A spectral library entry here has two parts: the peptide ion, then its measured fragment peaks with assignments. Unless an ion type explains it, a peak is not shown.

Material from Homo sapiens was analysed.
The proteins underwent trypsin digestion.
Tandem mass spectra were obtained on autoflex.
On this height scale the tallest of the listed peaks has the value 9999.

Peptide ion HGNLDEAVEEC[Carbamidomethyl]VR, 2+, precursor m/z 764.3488
1106.480; 1731 <y9>
1094.474; 1536 <b10>
991.464; 1406 <y8>
862.403; 2856 <y7>
836.387; 4329 <b8>
791.375; 1579 <y6>
755.836; 9999 <precursor-NH3^2>
755.336; 8658 <precursor-H2O^2>
692.304; 4262 <y5>
666.281; 2142 <b6>
537.237; 1818 <b5>
309.135; 1666 <b3>
How sure: high, 99%